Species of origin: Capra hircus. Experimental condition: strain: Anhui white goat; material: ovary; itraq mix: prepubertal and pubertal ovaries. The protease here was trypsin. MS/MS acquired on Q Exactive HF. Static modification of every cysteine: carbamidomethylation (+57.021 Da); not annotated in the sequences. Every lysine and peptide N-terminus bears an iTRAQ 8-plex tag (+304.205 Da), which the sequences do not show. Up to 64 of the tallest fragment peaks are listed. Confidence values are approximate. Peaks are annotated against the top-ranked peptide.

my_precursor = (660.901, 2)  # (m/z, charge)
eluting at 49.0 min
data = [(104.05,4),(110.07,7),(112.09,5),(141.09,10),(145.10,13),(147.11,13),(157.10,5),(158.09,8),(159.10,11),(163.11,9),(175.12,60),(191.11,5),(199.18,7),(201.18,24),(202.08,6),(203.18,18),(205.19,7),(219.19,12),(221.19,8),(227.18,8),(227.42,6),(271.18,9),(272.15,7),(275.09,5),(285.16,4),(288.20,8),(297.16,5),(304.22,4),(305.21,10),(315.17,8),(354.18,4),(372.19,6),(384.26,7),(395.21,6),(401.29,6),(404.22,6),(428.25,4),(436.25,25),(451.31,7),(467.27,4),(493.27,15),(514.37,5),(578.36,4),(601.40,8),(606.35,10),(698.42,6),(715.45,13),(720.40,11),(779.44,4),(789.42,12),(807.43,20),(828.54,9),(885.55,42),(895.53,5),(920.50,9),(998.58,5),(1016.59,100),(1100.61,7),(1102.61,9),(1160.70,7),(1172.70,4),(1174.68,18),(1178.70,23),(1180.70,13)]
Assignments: Imm-M 104.05; Imm-R-NH3 112.09; y1-NH3 158.09; y1 175.12; internal-IL-CO 199.18; internal-NS 202.08; internal-IL 227.18; y2-NH3 271.18; internal-GIN 285.16; y2 288.20; internal-INS-H2O 297.16; internal-INS 315.17; internal-GINS 372.19; y3-NH3 384.26; y3 401.29; internal-INSI 428.25; b1 436.25; b2 493.27; y4 514.37; a3 578.36; y5 601.40; b3 606.35; y6-NH3 698.42; y6 715.45; b4 720.40; a5 779.44; b5-H2O 789.42; b5 807.43; y7 828.54; y8 885.55; b6 920.50; b7-NH3 1016.59
First choice: MGINSILLR
Match confidence: 0.99
Mods: only the fixed ones | Share of listed intensity explained: 61% | Cleavages seen: 8 of 8 | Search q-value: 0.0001